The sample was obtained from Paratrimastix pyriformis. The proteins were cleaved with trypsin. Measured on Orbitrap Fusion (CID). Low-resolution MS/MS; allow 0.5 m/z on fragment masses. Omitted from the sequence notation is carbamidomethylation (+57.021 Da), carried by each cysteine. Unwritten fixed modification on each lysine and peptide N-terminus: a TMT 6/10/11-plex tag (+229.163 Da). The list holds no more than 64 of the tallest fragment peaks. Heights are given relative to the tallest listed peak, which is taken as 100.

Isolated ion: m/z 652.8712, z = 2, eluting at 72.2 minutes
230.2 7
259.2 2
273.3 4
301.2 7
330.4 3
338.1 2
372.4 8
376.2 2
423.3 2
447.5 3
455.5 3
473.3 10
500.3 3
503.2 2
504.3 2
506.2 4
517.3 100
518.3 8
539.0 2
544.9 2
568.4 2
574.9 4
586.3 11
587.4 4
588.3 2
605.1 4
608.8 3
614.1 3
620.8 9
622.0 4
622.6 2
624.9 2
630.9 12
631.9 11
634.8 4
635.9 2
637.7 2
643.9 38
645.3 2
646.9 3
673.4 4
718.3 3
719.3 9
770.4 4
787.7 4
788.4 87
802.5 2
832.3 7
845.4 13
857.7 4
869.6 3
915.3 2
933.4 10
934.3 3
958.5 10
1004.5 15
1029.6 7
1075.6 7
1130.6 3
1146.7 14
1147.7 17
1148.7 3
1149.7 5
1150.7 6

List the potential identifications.
1. AATLSDGLATR (near certain)

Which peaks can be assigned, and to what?
517.3 -> y5 | 719.3 -> y7 | 933.4 -> y9 | 1004.5 -> y10 | 301.2 -> b1 | 372.4 -> b2 | 473.3 -> b3 | 586.3 -> b4 | 673.4 -> b5 | 788.4 -> b6 | 845.4 -> b7 | 958.5 -> b8 | 1029.6 -> b9 | 1130.6 -> b10 | 500.3 -> y5-NH3 | 568.4 -> b4-H2O | 770.4 -> b6-H2O | 273.3 -> a1 | 643.9 -> precursor-H2O^2 | 518.3 -> y5 M+1 | 587.4 -> b4 M+1 | 934.3 -> y9 M+1